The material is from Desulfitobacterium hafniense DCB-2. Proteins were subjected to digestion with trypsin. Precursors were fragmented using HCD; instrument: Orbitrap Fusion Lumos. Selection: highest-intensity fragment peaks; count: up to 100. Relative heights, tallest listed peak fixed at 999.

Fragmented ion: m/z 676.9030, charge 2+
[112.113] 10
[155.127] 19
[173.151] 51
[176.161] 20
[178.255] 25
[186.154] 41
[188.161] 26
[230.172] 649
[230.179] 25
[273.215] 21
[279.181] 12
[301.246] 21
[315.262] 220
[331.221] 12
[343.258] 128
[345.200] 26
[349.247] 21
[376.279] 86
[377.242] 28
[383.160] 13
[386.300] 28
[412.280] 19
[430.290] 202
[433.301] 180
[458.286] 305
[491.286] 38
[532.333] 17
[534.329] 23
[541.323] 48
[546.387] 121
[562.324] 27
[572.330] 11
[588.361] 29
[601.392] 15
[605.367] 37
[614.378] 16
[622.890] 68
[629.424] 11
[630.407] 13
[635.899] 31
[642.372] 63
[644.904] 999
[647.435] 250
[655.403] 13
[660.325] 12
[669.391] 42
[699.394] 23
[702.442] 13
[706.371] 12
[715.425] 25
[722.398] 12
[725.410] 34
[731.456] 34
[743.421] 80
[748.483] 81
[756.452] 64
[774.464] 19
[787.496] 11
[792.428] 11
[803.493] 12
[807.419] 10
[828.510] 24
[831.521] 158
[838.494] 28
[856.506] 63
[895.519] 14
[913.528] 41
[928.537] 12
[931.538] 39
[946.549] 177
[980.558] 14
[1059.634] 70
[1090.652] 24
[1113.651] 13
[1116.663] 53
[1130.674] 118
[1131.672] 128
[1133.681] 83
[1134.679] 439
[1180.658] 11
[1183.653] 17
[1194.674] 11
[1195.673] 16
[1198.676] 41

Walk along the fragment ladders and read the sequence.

Charge 2+ and m/z 676.9030 put the neutral mass of the precursor at 1351.791 Da.

Reading the y ions from the C-terminus, with water plus a proton (19.018) as the start:
y1 376.279: +357.261 = K(+229.16)
y2 433.301: +57.022 = G
y3 546.387: +113.086 = L/I
y4 647.435: +101.048 = T
y5 748.483: +101.048 = T
y6 895.519: +147.036 = M(+15.99)
Last y ion to whole peptide (MH+): 457.28 = possibly D + L/I, or E + V, after taking off the terminal +229.16

b series, read from the N-terminus, beginning at a proton (1.007):
b1 343.258: +342.251 = L/I with the terminal +229.16
b2 458.286: +115.028 = D
b4 706.371: +248.085 = possibly M(+15.99) + T
b5 807.419: +101.048 = T
Gap from the last b ion to MH+ - H2O: 527.37 = an unassigned stretch

The sequence assigned to this spectrum is (+229.16)-IDM(+15.99)TTLGK(+229.16), and its computed mass is 1351.779 Da. These steps cannot tell L from I.

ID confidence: near certain
Interpreted peaks:
376.279	y1 +K(+229.16)
433.301	y2 +G
546.387	y3 +L
647.435	y4 +T
748.483	y5 +T
895.519	y6 +M(+15.99)
343.258	b1 +(+229.16)-I
458.286	b2 +D
706.371	b4 +M(+15.99)T
807.419	b5 +T
629.424	y4-H2O
630.407	y4-NH3
731.456	y5-NH3
831.521	y6-CH4SO
946.549	y7-CH4SO
541.323	b3-CH4SO
642.372	b4-CH4SO
743.421	b5-CH4SO
856.506	b6-CH4SO
913.528	b7-CH4SO
315.262	a1
430.290	a2
644.904	precursor-CH4SO++
230.172	tag ion